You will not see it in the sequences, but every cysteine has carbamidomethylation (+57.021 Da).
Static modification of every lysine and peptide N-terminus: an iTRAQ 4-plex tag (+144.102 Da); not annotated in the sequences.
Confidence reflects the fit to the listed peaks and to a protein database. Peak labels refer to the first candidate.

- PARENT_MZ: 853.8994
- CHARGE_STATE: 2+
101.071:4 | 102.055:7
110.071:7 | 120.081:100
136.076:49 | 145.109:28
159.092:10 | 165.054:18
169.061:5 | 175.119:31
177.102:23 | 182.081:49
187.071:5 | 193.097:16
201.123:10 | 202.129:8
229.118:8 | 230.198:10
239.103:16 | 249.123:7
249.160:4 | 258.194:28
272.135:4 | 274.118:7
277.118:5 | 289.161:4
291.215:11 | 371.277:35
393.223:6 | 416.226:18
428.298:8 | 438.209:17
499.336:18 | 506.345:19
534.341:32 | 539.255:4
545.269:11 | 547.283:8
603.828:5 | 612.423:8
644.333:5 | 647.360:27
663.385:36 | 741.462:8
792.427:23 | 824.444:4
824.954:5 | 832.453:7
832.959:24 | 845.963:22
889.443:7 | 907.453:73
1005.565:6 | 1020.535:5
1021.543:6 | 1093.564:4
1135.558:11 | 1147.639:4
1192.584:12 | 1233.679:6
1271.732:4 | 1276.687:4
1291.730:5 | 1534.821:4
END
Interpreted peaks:
182.081: y1
239.103: y2
258.194: b1
371.277: b2
534.341: b3
663.385: b4
792.427: b5
907.453: b6
1020.535: b7
1135.558: b8
1192.584: b9
889.443: b6-18
230.198: a1
506.345: a3
169.061: EG-18 internal
187.071: EG internal
201.123: DL-28 internal
229.118: DL internal
249.123: FE-28 internal
277.118: FE internal
102.055: imm(E)
120.081: imm(F)
136.076: imm(Y)
145.109: cleaved tag
1021.543: b7 iso1
Peptide call: ILYEEDLDGFEGY
How sure: 0.99
Mods: only the fixed ones
Elemental formula: C76[13C]3H111N14[15N]O27
Calculated monoisotopic mass: 1705.7845 Da
Backbone bonds with an ion: 11 of 12
Protein: Lysozyme-like protein 6 (Lyzl6, Q9DA11)
Position in protein: 30-42
Taxon: Mus musculus
Termini: one end was not made by the enzyme

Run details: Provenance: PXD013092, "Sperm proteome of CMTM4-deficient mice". The sample was taken from Mus musculus. Conditions of this sample: material: sperm; itraq mix: Cmtm4 knockout and wild type. Digestion was done with trypsin. Source instrument: Q Exactive.